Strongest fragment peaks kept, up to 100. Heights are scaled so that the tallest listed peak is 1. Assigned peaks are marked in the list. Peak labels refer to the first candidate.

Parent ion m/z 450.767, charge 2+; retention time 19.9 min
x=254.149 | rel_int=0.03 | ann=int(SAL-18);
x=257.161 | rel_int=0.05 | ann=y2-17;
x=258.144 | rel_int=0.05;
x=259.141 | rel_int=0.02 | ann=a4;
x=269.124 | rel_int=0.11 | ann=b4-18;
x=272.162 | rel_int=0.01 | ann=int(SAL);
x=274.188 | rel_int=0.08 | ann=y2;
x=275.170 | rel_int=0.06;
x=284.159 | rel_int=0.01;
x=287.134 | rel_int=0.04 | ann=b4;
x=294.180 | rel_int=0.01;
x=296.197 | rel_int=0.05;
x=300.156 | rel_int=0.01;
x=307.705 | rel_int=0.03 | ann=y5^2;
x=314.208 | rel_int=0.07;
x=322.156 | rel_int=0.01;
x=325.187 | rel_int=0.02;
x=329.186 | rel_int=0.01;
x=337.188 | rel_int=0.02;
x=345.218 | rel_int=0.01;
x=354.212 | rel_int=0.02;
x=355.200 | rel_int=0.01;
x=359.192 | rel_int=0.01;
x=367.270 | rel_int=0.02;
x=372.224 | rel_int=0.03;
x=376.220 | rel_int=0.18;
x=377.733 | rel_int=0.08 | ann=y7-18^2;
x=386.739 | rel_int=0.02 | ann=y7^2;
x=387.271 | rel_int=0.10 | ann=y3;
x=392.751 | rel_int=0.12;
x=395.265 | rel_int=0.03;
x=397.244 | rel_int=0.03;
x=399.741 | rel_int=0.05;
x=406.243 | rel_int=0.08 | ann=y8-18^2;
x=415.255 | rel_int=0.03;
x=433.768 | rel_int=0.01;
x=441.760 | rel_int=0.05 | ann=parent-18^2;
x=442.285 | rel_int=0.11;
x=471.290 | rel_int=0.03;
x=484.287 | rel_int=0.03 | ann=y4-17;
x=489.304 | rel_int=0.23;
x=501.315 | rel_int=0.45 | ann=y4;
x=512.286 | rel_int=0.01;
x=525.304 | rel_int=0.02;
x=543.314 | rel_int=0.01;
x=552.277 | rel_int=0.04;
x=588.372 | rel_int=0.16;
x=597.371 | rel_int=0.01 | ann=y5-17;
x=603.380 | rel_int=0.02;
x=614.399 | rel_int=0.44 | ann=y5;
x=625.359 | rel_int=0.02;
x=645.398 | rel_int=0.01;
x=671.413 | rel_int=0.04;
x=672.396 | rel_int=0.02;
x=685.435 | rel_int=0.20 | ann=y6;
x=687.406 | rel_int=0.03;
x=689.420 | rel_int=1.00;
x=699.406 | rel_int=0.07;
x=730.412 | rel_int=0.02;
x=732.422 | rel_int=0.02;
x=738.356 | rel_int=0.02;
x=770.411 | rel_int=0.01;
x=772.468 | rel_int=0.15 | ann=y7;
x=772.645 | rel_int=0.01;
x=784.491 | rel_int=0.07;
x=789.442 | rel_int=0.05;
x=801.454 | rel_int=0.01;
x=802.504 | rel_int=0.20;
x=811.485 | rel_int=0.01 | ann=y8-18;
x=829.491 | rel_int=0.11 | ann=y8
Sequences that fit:
1) AGSALNLVR (prob. 99%)
Modifications: none; Elemental formula: C38H69N13O12; Calculated monoisotopic mass: 899.5189 Da; Matched intensity: 40%; Cleavages seen: 7 of 8; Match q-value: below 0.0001; Protein's organism: Myxococcus xanthus; Observed mass: 899.519 Da; Order taken from the database: V8-R9
Probable second peptide in the scan: VLTVLTQK (2+), giving 275.170: y2 | 314.208: b3 | 376.220: y3 | 489.304: y4 | 588.372: y5 | 689.420: y6 | 802.504: y7

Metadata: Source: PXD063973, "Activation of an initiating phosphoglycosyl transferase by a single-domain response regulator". Origin (species): Myxococcus xanthus DK 1622. Sample details: strain: DK1622 background; material: cells. The digestion used trypsin. Fragment spectra were generated by HCD and measured on Orbitrap Exploris 480.